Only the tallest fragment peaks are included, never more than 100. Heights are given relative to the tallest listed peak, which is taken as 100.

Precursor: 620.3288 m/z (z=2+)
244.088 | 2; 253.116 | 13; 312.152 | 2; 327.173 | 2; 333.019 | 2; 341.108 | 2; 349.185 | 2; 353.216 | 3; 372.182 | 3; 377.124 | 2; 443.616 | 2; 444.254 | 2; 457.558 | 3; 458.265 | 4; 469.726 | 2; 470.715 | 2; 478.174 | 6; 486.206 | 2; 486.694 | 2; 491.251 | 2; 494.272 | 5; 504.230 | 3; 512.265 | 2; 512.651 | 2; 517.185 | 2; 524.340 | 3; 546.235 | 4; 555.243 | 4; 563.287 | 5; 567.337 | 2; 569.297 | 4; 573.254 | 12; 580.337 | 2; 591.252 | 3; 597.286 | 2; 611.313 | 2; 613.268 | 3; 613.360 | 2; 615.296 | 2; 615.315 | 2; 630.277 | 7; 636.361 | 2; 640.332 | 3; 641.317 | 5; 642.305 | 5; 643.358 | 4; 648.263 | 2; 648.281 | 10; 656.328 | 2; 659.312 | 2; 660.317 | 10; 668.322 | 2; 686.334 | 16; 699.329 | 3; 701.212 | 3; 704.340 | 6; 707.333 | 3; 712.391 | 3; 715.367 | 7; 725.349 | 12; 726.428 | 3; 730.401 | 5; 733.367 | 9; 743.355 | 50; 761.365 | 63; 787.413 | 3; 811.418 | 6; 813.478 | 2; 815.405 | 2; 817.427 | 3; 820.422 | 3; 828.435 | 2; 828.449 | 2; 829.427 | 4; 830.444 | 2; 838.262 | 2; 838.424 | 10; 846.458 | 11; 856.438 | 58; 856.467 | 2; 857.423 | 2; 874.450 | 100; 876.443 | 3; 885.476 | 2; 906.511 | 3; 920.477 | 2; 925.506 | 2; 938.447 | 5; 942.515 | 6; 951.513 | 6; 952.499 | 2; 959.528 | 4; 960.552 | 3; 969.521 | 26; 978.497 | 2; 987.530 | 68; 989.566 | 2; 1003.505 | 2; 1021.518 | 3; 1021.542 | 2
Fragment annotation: y2 at 253.116, y5 at 580.337, b5 at 458.265, b7 at 660.317, b8 at 761.365, b9 at 874.450, b10 at 987.530, y9-H2O at 938.447, b4-H2O at 353.216, b7-H2O at 642.305, b8-H2O at 743.355, b9-H2O at 856.438, b10-H2O at 969.521, a8 at 733.367, a9 at 846.458, precursor-H2O++ at 611.313
Best match: IGLSSSDTIIFS, 0.90
Elemental formula: C55H90N12O20 | Theoretical neutral mass: 1238.6394 Da | Mass error: +2.9 ppm | Matched intensity: 59% | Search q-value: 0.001 | Species: Pichia kluyveri | Residues the ladder does not order: I1-S5, S6-D7, F11-S12

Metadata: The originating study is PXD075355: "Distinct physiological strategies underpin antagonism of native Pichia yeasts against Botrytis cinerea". Species listed for the study: Pichia kudriavzevii and Pichia kluyveri. The peptides come from proteins digested with trypsin. Mass spectrometer used: timsTOF Pro.